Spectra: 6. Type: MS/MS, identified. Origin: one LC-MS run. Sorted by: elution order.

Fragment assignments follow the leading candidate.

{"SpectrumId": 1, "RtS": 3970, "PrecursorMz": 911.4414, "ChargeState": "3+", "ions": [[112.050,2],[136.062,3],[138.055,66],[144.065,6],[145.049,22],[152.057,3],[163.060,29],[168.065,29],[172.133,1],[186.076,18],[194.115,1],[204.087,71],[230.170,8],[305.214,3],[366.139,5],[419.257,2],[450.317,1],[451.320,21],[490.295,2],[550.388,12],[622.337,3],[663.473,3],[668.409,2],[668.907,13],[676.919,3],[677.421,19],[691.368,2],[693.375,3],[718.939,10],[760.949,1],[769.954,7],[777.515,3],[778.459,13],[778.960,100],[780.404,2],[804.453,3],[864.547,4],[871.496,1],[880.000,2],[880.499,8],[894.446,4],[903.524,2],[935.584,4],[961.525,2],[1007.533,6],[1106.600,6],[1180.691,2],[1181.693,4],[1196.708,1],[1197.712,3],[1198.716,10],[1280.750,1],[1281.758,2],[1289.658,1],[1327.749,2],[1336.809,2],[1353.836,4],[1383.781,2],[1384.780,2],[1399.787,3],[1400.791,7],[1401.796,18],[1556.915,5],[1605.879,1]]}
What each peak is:
451.320 → y(1)+
550.388 → y(2)+
663.473 → y(3)+
777.515 → y(4)+
864.547 → y(5)+
935.584 → y(6)+
419.257 → b(1)+
490.295 → b(2)+
691.368 → b(4)+
804.453 → b(5)+
903.524 → b(6)+
138.055 → oxonium HexNAc fragment
144.065 → oxonium HexNAc fragment
168.065 → oxonium HexNAc-2H2O
186.076 → oxonium HexNAc-H2O
204.087 → oxonium HexNAc
366.139 → oxonium HexHexNAc
677.421 → Y0++
778.960 → Y1++
880.499 → Y2++
961.525 → Y3++
1353.836 → Y0+
1556.915 → Y1+
305.214 → cleaved tag
Possible sequences: {"(+304.21)-N(+1378.48)ASNLVK(+304.21)": "90%"}
Modifications: a TMTpro tag on the N-terminus, an N-glycan of composition HexNAc2Hex6 on N1 and a TMTpro tag on K7; From protein: Transforming growth factor beta-2 proprotein (TGFB2, P61812); Location: 140-146

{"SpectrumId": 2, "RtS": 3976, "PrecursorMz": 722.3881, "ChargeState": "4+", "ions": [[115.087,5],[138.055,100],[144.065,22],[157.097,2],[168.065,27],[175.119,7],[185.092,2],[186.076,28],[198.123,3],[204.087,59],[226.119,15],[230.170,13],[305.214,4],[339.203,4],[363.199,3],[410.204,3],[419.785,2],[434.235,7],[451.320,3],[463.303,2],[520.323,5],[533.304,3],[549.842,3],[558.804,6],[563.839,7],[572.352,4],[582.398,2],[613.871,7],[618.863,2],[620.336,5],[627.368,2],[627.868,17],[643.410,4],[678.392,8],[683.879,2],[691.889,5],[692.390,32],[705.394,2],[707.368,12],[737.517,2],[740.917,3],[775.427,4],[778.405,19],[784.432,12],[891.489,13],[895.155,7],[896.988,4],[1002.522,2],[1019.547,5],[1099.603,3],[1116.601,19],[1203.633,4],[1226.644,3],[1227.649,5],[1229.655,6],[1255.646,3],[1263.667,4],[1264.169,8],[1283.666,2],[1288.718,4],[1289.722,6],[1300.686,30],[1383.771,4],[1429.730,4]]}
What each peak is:
175.119 → y(1)+
363.199 → y(3)+
434.235 → y(4)+
533.304 → y(5)+
620.336 → y(6)+
707.368 → y(7)+
778.405 → y(8)+
891.489 → y(9)+
1019.547 → y(10)+
1116.601 → y(11)+
558.804 → y(11)++
1203.633 → y(12)+
1300.686 → y(13)+
1429.730 → y(14)+
737.517 → b(1)+
419.785 → b(2)++
463.303 → b(3)++
520.323 → b(4)++
563.839 → b(5)++
627.868 → b(6)++
1383.771 → b(7)+
692.390 → b(7)++
740.917 → b(8)++
784.432 → b(9)++
896.988 → b(11)++
1002.522 → y(10)-NH3+
1283.666 → y(13)-NH3+
618.863 → b(6)-H2O++
683.879 → b(7)-NH3++
775.427 → b(9)-H2O++
138.055 → oxonium HexNAc fragment
144.065 → oxonium HexNAc fragment
168.065 → oxonium HexNAc-2H2O
186.076 → oxonium HexNAc-H2O
204.087 → oxonium HexNAc
895.155 → Y0+++
157.097 → internal PS-CO
185.092 → internal PS
198.123 → internal PQ-CO
226.119 → internal PQ
339.203 → internal PQL
410.204 → internal PSPQ
305.214 → cleaved tag
Possible sequences: {"(+304.21)-K(+304.21)TSNSQEPSPQLASSVASTR plus O-linked sugar of composition HexNAc1 (+203.079 Da), site not determined": "90%"}

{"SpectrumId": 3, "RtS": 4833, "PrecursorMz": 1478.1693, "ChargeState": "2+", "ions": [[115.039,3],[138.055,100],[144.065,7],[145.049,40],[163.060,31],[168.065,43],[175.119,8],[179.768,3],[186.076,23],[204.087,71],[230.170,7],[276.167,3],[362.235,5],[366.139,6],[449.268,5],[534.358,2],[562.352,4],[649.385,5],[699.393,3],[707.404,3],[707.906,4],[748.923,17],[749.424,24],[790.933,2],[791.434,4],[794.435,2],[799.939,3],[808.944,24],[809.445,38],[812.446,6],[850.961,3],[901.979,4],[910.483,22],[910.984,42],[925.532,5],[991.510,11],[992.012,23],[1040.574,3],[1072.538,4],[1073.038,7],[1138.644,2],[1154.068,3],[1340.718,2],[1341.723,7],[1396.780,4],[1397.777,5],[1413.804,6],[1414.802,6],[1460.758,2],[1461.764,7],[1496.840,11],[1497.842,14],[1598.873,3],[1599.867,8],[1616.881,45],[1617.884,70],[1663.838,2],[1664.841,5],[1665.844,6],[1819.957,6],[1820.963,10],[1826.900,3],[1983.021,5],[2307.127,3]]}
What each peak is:
175.119 → y(1)+
276.167 → y(2)+
362.235 → b(1)+
449.268 → b(2)+
562.352 → b(3)+
649.385 → b(4)+
812.446 → b(5)+
925.532 → b(6)+
1138.644 → b(8)+
794.435 → b(5)-H2O+
534.358 → a(3)+
138.055 → oxonium HexNAc fragment
144.065 → oxonium HexNAc fragment
168.065 → oxonium HexNAc-2H2O
186.076 → oxonium HexNAc-H2O
204.087 → oxonium HexNAc
366.139 → oxonium HexHexNAc
707.404 → Y0++
808.944 → Y1++
910.483 → Y2++
991.510 → Y3++
1072.538 → Y4++
1413.804 → Y0+
1616.881 → Y1+
1819.957 → Y2+
707.906 → Y0++ isotope
809.445 → Y1++ isotope
910.984 → Y2++ isotope
992.012 → Y3++ isotope
1073.038 → Y4++ isotope
1414.802 → Y0+ isotope
1617.884 → Y1+ isotope
1820.963 → Y2+ isotope
Possible sequences: {"(+304.21)-GSLSYLN(+1540.53)VTR picked at isotope +1": "90%"}
Modifications: a TMTpro tag on the N-terminus and an N-glycan of composition HexNAc2Hex7 on N7; From protein: Cathepsin D (CTSD, P07339); Location: 257-266

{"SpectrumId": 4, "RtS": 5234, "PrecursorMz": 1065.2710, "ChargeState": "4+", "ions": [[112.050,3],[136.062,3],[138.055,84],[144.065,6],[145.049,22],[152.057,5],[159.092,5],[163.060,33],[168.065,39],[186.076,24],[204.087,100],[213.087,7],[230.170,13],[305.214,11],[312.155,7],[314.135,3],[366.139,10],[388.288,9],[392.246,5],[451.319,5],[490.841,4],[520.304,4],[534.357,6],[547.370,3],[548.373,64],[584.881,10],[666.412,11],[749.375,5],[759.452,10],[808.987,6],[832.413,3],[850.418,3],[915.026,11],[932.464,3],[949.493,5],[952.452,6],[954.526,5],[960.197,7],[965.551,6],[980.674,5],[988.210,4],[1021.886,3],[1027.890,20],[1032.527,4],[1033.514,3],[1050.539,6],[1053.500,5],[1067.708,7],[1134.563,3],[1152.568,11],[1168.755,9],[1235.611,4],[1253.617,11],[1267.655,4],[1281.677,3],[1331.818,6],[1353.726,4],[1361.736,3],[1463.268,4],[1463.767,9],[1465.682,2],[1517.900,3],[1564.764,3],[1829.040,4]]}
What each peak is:
451.319 → y(1)+
548.373 → y(2)+
980.674 → y(3)+
490.841 → y(3)++
1067.708 → y(4)+
534.357 → y(4)++
1168.755 → y(5)+
584.881 → y(5)++
1331.818 → y(6)+
666.412 → y(6)++
1517.900 → y(7)+
759.452 → y(7)++
808.987 → y(8)++
1829.040 → y(10)+
915.026 → y(10)++
965.551 → y(11)++
392.246 → b(1)+
520.304 → b(2)+
749.375 → b(4)+
850.418 → b(5)+
949.493 → b(6)+
1050.539 → b(7)+
832.413 → b(5)-H2O+
932.464 → b(6)-NH3+
1032.527 → b(7)-H2O+
1033.514 → b(7)-NH3+
138.055 → oxonium HexNAc fragment
144.065 → oxonium HexNAc fragment
168.065 → oxonium HexNAc-2H2O
186.076 → oxonium HexNAc-H2O
204.087 → oxonium HexNAc
366.139 → oxonium HexHexNAc
960.197 → Y0+++
1027.890 → Y1+++
213.087 → internal PD
312.155 → internal PDV
314.135 → internal TPD
159.092 → imm(W)
305.214 → cleaved tag
Possible sequences: {"(+304.21)-SQN(+1378.48)DTVTPDVWYTSK(+304.21)PK(+304.21) picked at isotope +1": "90%"}
Modifications: a TMTpro tag on the N-terminus, an N-glycan of composition HexNAc2Hex6 on N3, a TMTpro tag on K15 and a TMTpro tag on K17; From protein: Plasma alpha-L-fucosidase (FUCA2, Q9BTY2); Location: 375-391

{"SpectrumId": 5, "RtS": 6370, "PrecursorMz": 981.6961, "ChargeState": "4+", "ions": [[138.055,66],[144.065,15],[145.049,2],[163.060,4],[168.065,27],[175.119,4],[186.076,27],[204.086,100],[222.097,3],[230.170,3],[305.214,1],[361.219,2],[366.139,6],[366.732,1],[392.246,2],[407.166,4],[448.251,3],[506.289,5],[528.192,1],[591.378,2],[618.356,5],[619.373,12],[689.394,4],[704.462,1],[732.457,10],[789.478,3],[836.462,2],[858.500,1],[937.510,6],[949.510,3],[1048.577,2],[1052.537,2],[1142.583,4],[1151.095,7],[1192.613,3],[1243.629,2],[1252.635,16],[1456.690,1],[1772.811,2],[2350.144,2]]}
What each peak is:
175.119 → y(1)+
361.219 → y(3)+
448.251 → y(4)+
618.356 → y(6)+
689.394 → y(7)+
836.462 → y(8)+
937.510 → y(9)+
1052.537 → y(10)+
392.246 → b(1)+
506.289 → b(2)+
619.373 → b(3)+
732.457 → b(4)+
789.478 → b(5)+
949.510 → b(6)+
1048.577 → b(7)+
591.378 → a(3)+
704.462 → a(4)+
138.055 → oxonium HexNAc fragment
144.065 → oxonium HexNAc fragment
168.065 → oxonium HexNAc-2H2O
186.076 → oxonium HexNAc-H2O
204.086 → oxonium HexNAc
366.139 → oxonium HexHexNAc
528.192 → oxonium Hex2HexNAc
1151.095 → Y0++
1252.635 → Y1++
305.214 → cleaved tag
Possible sequences: {"(+304.21)-SNLIGC(+57.02)VSN(+1622.58)DTFAGLSSVR": "90%"}
Modifications: a TMTpro tag on the N-terminus, carbamidomethylation on C6 and an N-glycan of composition HexNAc4Hex5 on N9; From protein: Slit homolog 3 protein (SLIT3, O75094); Location: 614-632

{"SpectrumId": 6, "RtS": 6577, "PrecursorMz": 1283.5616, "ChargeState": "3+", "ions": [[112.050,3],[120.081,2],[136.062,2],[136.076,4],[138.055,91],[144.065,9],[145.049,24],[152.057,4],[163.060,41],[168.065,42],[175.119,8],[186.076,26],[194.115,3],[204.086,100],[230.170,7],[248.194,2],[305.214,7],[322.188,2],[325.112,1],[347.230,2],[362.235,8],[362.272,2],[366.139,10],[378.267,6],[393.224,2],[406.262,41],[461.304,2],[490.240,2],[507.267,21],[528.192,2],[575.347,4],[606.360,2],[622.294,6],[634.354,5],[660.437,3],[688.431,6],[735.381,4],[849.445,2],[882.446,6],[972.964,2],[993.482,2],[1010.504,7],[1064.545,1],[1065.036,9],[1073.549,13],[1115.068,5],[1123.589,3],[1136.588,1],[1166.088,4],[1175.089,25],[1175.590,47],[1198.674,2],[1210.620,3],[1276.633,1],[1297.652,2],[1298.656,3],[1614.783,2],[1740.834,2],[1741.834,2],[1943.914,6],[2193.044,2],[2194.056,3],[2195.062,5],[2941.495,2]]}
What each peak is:
175.119 → y(1)+
322.188 → y(2)+
393.224 → y(3)+
507.267 → y(4)+
622.294 → y(5)+
735.381 → y(6)+
882.446 → y(7)+
1010.504 → y(8)+
1123.589 → y(9)+
1210.620 → y(10)+
1297.652 → y(11)+
1740.834 → y(15)+
406.262 → b(1)+
634.354 → b(3)+
849.445 → b(5)+
1136.588 → b(8)+
490.240 → y(4)-NH3+
993.482 → y(8)-NH3+
378.267 → a(1)+
606.360 → a(3)+
138.055 → oxonium HexNAc fragment
144.065 → oxonium HexNAc fragment
168.065 → oxonium HexNAc-2H2O
186.076 → oxonium HexNAc-H2O
204.086 → oxonium HexNAc
366.139 → oxonium HexHexNAc
528.192 → oxonium Hex2HexNAc
1073.549 → Y0++
1175.089 → Y1++
1276.633 → Y2++
120.081 → imm(F)
305.214 → cleaved tag
1175.590 → Y1++ isotope
1298.656 → y(11)+ isotope
1741.834 → y(15)+ isotope
Possible sequences: {"(+304.21)-TPMTN(+1702.58)SSIQFLDNAFR": "90%"}
Modifications: a TMTpro tag on the N-terminus and an N-glycan of composition HexNAc2Hex8 on N5; From protein: N-acetylglucosamine-6-sulfatase (GNS, P15586); Location: 275-290

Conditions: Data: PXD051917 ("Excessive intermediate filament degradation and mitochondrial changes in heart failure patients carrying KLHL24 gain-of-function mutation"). This one is from Homo sapiens. The study asks how a gain-of-function mutation in the ubiquitin ligase adaptor KLHL24 causes heart failure. It compares patient-derived induced pluripotent stem cell cardiomyocytes carrying the mutation with gene-repaired isogenic controls by TMT proteomics, and patient left ventricle tissue with control tissue by label-free proteomics. Proteins were digested with trypsin. Tandem mass spectra were obtained on Orbitrap Exploris 480 by means of HCD fragmentation.